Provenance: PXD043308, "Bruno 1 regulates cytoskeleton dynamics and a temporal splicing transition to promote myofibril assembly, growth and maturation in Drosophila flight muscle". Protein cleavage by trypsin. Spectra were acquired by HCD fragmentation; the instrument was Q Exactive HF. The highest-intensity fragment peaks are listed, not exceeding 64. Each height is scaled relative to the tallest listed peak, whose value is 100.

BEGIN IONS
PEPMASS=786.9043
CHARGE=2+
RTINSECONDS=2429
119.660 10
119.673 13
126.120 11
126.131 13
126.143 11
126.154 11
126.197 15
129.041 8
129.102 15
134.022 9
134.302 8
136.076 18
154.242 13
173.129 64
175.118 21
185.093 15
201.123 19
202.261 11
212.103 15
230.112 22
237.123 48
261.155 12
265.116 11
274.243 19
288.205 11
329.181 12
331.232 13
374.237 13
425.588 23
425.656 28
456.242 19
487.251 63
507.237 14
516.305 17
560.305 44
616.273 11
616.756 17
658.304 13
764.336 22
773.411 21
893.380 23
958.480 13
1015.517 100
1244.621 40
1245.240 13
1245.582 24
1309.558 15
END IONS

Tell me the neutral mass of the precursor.
M = (m/z − 1.00728) × 2 = 1571.794 Da.

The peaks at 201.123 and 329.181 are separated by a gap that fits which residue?
Gap: 128.058 | Match: glutamine (Q) | Residue mass: 128.059

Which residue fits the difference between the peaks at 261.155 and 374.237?
The difference is 113.082, which corresponds to leucine or isoleucine (L/I), residue mass 113.084.

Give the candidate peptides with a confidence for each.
{"SLQTQGGGAAAAGELNK": "very strong"}

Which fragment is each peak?
129.102 y1-H2O+, 173.129 a2+, 201.123 b2+, 261.155 y2+, 329.181 b3+, 374.237 y3+, 560.305 y5+, 773.411 y8+, 1015.517 y12+, 1244.621 y14+